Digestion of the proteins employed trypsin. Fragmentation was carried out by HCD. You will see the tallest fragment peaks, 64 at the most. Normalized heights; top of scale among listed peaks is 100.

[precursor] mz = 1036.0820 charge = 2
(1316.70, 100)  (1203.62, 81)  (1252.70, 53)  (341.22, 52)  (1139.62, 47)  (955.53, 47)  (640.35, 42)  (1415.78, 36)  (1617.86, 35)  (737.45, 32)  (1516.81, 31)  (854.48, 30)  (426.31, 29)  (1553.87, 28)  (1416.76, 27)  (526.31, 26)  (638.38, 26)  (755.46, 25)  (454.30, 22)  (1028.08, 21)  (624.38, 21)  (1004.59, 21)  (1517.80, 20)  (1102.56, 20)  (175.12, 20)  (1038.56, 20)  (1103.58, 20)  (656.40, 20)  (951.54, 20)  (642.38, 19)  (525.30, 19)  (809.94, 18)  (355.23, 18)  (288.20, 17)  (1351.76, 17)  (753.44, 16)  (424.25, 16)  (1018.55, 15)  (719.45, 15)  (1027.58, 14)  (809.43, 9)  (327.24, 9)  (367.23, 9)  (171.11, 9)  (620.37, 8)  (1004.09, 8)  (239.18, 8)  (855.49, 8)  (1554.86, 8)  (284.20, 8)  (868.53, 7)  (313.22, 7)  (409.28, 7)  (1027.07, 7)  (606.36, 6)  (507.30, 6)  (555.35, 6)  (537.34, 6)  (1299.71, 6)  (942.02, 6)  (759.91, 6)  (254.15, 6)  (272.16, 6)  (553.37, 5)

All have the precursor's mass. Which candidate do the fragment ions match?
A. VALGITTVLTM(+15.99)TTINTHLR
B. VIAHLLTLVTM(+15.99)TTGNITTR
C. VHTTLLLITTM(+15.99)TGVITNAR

Answer: A
Matching the b and y ions to the spectrum gives 21 for A, 2 for B and 1 for C.

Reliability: secure
Labelled peaks: 171.11 b2, 175.12 y1, 254.15 int. GIT-H2O, 272.16 int. GIT, 284.20 b3, 288.20 y2, 313.22 a4, 341.22 b4, 355.23 int. ALGI, 426.31 a5, 454.30 b5, 526.31 y4, 537.34 b6-H2O, 555.35 b6, 638.38 b7-H2O, 640.35 y5, 656.40 b7, 737.45 b8-H2O, 753.44 y6, 755.46 b8, 809.43 y14++, 854.48 y7, 942.02 y17-H2O++, 955.53 y8, 1004.09 prec-CH4SO++, 1027.07 prec-H2O++, 1027.58 prec-NH3++, 1028.08 prec-NH3++ iso1, 1038.56 y9-CH4SO, 1102.56 y9, 1139.62 y10-CH4SO, 1203.62 y10, 1252.70 y11-CH4SO, 1316.70 y11, 1351.76 y12-CH4SO, 1415.78 y12, 1516.81 y13, 1617.86 y14